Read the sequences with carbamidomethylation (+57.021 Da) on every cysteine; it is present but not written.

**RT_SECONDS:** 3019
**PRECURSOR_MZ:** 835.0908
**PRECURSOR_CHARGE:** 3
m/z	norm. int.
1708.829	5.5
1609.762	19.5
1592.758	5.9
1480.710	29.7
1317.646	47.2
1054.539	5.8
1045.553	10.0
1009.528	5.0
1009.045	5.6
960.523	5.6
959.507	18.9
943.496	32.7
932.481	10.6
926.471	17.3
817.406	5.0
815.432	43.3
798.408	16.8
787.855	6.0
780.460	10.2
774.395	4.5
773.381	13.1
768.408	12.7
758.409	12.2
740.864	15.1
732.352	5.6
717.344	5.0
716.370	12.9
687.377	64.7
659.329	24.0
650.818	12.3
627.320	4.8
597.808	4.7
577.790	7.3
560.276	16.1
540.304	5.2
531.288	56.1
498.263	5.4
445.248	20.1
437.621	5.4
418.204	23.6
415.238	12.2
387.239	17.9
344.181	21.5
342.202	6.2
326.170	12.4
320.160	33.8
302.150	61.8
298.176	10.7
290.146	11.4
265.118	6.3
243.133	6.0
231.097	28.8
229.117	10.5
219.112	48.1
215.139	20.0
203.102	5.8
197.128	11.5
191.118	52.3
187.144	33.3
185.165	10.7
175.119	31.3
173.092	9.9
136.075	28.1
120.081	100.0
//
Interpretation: FATLTELVEYYTQQQGVLQDR at M+1
Estimated confidence: 90%
Molecular formula: C112H172N28O37 | Calculated monoisotopic mass: 2501.2438 Da | Bonds covered: 9 of 20 | From protein: Tyrosine-protein phosphatase non-receptor type 6 (PTPN6, P29350) | Protein positions: 69-89 | Protein's organism: Homo sapiens | Neutral mass: 2502.251 Da (M+1 peak) | Residues the ladder does not order: F1-A2, L4-Q13, G16-V17
Interpreted peaks: 175.12 is y1 +R, 290.15 is y2 +D, 418.20 is y3 +Q, 531.29 is y4 +L, 687.38 is y6 +GV, 815.43 is y7 +Q, 943.50 is y8 +Q, 219.11 is b2 +FA, 320.16 is b3 +T, 798.41 is y7-NH3, 926.47 is y8-NH3, 1317.65 is y11-H2O, 659.33 is y11-H2O++, 1480.71 is y12-H2O, 740.86 is y12-H2O++, 1609.76 is y13-H2O, 1708.83 is y14-H2O, 302.15 is b3-H2O, 415.24 is b4-H2O, 758.41 is b7-H2O, 191.12 is a2, 173.09 is internal-AT, 187.14 is internal-TL-CO, 197.13 is internal-TL-H2O, 203.10 is internal-TE-CO, 215.14 is internal-TL, 229.12 is internal-VE, 231.10 is internal-TE, 243.13 is internal-EL, 265.12 is internal-YT, 326.17 is internal-LTE-H2O, 342.20 is internal-ELV, 344.18 is internal-LTE, 120.08 is F immonium, 136.08 is Y immonium

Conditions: The biological material was derived from Homo sapiens. Protease used: trypsin. The technique used to fragment the peptides was HCD.